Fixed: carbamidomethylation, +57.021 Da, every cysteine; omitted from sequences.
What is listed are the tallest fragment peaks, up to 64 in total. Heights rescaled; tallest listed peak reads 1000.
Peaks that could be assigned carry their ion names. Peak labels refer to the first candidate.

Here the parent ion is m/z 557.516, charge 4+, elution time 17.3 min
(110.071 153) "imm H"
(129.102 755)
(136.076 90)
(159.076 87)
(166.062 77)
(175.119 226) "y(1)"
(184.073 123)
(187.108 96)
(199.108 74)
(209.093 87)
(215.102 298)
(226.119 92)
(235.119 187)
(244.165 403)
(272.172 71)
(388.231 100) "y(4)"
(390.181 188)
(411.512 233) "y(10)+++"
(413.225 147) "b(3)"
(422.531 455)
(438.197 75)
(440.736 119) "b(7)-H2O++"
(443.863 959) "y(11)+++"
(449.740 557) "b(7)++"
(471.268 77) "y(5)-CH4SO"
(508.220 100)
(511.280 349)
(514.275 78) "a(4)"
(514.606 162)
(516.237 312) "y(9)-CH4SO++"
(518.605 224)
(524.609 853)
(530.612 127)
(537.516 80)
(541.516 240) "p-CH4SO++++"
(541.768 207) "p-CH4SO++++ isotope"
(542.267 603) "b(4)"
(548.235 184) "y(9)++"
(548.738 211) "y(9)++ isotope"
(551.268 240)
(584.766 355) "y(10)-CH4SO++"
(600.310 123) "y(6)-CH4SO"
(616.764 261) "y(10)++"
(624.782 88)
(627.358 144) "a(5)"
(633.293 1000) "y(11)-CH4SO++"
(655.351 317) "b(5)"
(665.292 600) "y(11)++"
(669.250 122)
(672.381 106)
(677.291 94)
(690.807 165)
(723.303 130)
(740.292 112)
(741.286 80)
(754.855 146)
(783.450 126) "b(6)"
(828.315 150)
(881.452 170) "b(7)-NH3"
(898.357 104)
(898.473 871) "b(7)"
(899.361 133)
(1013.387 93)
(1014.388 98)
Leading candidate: RQQELKDPHCRDEM[Oxidation]AAAR (prob. 99%)
Mods: oxidation on M14
Formula: C88H147N33O31S2
Bonds covered: 9 of 17
Protein's organism: Homo sapiens
Order taken from the database: R1-Q3, C10-M14

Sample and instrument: Sample origin: Homo sapiens. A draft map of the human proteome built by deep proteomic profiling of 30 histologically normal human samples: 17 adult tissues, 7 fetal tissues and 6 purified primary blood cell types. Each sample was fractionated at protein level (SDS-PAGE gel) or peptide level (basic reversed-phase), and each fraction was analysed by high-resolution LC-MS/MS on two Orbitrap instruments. Conditions of this sample: clinical group: histologically normal; time: adult; material: frontal cortex; extract: basic reversed-phase peptide fractionation; method: basic reversed-phase fractionation, LTQ Orbitrap Elite; fraction: 05. Digestion protease: trypsin. Peptide fragmentation: HCD.